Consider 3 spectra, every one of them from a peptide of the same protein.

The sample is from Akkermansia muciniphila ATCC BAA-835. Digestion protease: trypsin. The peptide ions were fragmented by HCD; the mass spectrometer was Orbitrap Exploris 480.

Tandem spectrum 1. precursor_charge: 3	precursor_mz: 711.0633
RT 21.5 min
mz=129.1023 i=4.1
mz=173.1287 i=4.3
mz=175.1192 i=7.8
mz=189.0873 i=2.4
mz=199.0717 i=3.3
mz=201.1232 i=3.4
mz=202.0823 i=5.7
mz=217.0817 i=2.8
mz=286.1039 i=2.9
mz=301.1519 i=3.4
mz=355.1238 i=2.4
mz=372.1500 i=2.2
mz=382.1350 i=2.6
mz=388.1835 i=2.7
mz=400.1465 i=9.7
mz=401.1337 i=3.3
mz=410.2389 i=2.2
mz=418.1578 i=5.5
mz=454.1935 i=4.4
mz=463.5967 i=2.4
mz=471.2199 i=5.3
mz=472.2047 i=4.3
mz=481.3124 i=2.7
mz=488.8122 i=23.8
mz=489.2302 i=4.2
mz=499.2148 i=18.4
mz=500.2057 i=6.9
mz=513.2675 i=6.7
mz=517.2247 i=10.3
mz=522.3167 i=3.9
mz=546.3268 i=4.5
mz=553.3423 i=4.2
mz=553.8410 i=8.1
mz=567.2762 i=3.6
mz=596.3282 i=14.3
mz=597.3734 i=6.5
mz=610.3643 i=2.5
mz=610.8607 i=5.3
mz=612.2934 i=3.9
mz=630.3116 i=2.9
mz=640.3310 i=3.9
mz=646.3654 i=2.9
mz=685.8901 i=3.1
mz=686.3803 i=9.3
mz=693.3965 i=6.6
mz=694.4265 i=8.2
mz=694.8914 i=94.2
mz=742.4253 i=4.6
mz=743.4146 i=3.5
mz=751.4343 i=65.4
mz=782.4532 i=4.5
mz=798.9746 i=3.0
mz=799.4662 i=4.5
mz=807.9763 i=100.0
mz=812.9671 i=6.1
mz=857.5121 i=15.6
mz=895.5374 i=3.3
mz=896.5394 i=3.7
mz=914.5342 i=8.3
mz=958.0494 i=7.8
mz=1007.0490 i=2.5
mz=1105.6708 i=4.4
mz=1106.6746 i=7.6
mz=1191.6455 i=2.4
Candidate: ESSNVILPAEDGKLRPHLR
Chance of being right: 0.99
Competing matches: none found
Ions assigned:
  175.1192 y1
  189.0873 a2
  199.0717 b2-H2O
  202.0823 internal SN
  217.0817 b2
  286.1039 b3-H2O
  301.1519 internal SNV
  388.1835 internal SSNV
  400.1465 b4-H2O
  401.1337 b4-NH3
  418.1578 b4
  488.8122 y8^2
  489.2302 a5
  499.2148 b5-H2O
  517.2247 b5
  522.3167 y4
  546.3268 y9^2
  612.2934 b6-H2O
  630.3116 b6
  646.3654 y11^2
  685.8901 y12-H2O^2
  686.3803 y12-NH3^2
  694.8914 y12^2
  742.4253 y13-H2O^2
  751.4343 y13^2
  798.9746 y14-H2O^2
  799.4662 y14-NH3^2
  807.9763 y14^2
  857.5121 y15^2
  914.5342 y16^2
  958.0494 y17^2
Apparently also in the isolation window: SLNPLLANPPKGAK, 2+, precursor 710.42. Ions: b2 201.1232, y6 597.3734, y8 782.4532, y9 895.5374, y11 1105.6708

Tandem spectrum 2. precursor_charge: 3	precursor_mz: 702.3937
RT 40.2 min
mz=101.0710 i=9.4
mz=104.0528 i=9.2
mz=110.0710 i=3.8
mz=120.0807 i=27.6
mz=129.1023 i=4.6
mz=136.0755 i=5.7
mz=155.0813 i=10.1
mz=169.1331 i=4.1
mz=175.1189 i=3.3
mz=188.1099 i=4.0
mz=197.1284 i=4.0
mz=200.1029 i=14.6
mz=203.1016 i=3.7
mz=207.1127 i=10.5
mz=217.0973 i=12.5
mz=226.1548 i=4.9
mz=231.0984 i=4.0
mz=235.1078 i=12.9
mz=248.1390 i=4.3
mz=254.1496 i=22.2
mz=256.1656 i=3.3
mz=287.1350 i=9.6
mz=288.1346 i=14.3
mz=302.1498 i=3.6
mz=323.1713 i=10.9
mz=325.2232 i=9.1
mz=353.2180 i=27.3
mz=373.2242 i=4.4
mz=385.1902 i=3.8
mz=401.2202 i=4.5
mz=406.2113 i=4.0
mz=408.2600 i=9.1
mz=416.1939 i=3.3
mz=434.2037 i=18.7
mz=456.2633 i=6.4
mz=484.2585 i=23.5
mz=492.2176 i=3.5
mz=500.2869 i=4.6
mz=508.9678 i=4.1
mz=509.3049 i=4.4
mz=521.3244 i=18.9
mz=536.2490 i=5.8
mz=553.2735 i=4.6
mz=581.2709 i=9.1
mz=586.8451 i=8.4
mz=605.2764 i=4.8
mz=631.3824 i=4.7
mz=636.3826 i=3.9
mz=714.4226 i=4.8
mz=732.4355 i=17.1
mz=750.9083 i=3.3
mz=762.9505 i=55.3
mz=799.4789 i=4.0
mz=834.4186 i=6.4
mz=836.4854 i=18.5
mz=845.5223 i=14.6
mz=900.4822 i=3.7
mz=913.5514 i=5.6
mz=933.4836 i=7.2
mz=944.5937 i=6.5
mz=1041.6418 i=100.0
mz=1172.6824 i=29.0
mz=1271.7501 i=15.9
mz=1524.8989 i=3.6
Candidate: FSAQFPGVVMPVITSQLRK
Chance of being right: 0.99
Competing matches: none found
Ions assigned:
  101.0710 immonium Q
  104.0528 immonium M
  120.0807 immonium F
  129.1023 y1-H2O
  155.0813 internal PG
  169.1331 internal PV-CO
  197.1284 internal PV
  200.1029 internal AQ
  207.1127 a2
  217.0973 b2-H2O
  235.1078 b2
  254.1496 internal PGV
  256.1656 internal GVV
  287.1350 internal SAQ
  288.1346 b3-H2O
  302.1498 internal FPG
  353.2180 internal PGVV
  401.2202 internal FPGV
  406.2113 a4
  416.1939 b4-H2O
  434.2037 b4
  484.2585 internal PGVVM
  521.3244 y9^2
  553.2735 a5
  581.2709 b5
  586.8451 y10^2
  631.3824 y5
  636.3826 y11^2
  714.4226 y13^2
  732.4355 y6
  762.9505 y14^2
  834.4186 b8
  836.4854 y15^2
  845.5223 y7
  933.4836 b9
  944.5937 y8
  1041.6418 y9
  1172.6824 y10
  1271.7501 y11
  1524.8989 y14

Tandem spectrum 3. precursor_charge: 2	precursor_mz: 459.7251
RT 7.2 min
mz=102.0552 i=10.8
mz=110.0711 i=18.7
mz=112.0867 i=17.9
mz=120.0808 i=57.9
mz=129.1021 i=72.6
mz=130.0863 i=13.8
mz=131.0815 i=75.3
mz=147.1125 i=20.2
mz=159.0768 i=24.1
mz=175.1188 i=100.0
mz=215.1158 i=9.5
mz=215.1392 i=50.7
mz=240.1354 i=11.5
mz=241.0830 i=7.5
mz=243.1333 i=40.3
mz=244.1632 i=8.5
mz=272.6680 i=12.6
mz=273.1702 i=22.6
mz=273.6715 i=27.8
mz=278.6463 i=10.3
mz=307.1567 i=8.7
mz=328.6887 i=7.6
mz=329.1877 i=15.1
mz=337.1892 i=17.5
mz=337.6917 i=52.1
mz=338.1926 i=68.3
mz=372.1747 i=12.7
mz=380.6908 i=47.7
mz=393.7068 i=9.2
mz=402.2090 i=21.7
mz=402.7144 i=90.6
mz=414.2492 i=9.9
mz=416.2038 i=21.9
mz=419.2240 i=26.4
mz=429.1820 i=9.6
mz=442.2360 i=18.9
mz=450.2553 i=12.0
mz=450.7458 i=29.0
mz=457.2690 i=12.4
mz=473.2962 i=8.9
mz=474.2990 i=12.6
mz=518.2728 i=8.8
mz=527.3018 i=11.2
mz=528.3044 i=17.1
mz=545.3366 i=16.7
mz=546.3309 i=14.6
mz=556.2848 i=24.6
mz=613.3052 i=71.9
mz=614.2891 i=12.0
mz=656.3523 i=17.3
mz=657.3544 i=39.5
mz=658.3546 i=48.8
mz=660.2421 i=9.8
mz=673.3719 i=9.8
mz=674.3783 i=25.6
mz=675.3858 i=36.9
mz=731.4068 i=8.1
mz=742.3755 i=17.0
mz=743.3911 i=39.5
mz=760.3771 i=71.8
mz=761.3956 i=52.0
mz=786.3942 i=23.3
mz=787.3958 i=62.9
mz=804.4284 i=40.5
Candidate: SAFGHSGQK
Chance of being right: 0.99
Competing matches: none found
Ions assigned:
  110.0711 immonium H
  120.0808 immonium F
  129.1021 y1-H2O
  130.0863 y1-NH3
  131.0815 a2
  147.1125 y1
  159.0768 b2
  278.6463 y5^2
  307.1567 y6^2
  372.1747 y7-NH3^2
  380.6908 y7^2
  419.2240 y4
  556.2848 y5
  613.3052 y6
  760.3771 y7

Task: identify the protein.
L-glutamate gamma-semialdehyde dehydrogenase (Amuc_2066, B2UPA5).

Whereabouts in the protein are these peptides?
FSAQFPGVVMPVITSQLRK (113-131), ESSNVILPAEDGKLRPHLR (132-150), SAFGHSGQK (787-795).

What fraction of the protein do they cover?
4% (47 of 1193 residues).